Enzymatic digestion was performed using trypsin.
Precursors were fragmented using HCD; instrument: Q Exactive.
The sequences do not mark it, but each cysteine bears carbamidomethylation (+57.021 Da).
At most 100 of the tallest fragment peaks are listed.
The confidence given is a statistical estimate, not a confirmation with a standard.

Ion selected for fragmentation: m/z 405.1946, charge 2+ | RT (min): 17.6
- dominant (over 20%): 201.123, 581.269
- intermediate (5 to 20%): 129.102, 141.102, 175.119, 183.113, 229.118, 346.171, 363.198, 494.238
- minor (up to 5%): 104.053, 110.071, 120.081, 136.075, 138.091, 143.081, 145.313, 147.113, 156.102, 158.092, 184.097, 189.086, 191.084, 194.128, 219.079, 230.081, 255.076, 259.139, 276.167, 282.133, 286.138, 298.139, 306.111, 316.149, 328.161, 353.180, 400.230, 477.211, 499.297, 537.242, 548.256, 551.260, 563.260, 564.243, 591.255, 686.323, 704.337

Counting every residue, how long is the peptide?
7 residues long.

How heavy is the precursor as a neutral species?
808.375 Da; that is (m/z − 1.00728) times 2.

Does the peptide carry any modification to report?
The answer is no.

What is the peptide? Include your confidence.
{"DLSMSTR": "99%"}

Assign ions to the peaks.
175.119 = y1, 276.167 = y2, 363.198 = y3, 494.238 = y4, 581.269 = y5, 229.118 = b2, 316.149 = b3, 158.092 = y1-NH3, 259.139 = y2-NH3, 346.171 = y3-NH3, 477.211 = y4-NH3, 563.260 = y5-H2O, 564.243 = y5-NH3, 282.133 = y5-H2O++, 298.139 = b3-H2O, 201.123 = a2, 189.086 = ST internal, 191.084 = SM-CO internal, 219.079 = SM internal, 306.111 = SMS internal, 104.053 = imm. M